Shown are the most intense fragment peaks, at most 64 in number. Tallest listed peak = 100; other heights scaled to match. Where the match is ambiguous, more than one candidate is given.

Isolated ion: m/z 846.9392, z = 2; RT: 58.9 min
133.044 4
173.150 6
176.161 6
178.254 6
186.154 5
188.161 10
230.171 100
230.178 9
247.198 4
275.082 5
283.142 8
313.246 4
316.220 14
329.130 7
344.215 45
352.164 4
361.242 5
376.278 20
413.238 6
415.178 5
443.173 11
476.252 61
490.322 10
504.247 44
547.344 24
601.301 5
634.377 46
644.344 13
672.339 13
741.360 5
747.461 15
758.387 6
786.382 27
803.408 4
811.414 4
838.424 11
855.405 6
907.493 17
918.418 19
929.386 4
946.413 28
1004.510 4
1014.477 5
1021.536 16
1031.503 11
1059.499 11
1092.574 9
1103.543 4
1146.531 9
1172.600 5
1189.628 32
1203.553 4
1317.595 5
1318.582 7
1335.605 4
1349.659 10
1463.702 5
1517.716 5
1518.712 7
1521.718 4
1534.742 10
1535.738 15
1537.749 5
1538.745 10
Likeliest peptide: [TMT6plex]-NC[Carbamidomethyl]PANC[Carbamidomethyl]ISGNK[TMT6plex]
Certainty: 99%
Modifications: a TMT 6/10/11-plex tag on the N-terminus, carbamidomethylation on C2, carbamidomethylation on C6 and a TMT 6/10/11-plex tag on K11 | Theoretical neutral mass: 1691.8489 Da | Backbone bonds with an ion: 10 of 10 | Protein's organism: Desulfitobacterium hafniense | Observed mass: 1691.864 Da
Peaks accounted for:
376.278	y1
490.322	y2
547.344	y3
634.377	y4
747.461	y5
907.493	y6
1021.536	y7
1092.574	y8
1189.628	y9
1349.659	y10
344.215	b1
504.247	b2
601.301	b3
672.339	b4
786.382	b5
946.413	b6
1059.499	b7
1146.531	b8
1203.553	b9
1317.595	b10
1004.510	y7-NH3
1172.600	y9-NH3
929.386	b6-NH3
316.220	a1
476.252	a2
644.344	a4
758.387	a5
918.418	a6
1031.503	a7
838.424	precursor-NH3^2
275.082	int(NC[Carbamidomethyl])
283.142	int(PAN)
329.130	int(C[Carbamidomethyl]PA)
443.173	int(C[Carbamidomethyl]PAN)
133.044	C(cam) immonium
230.171	cleaved tag

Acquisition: Source organism: Desulfitobacterium hafniense DCB-2. Conditions of this sample: strain: DCB-2; material: cells; extract: OFF-Gel peptide fraction; fraction: 12. Proteolytic enzyme: trypsin. Recorded with HCD fragmentation (instrument: Orbitrap Fusion Lumos).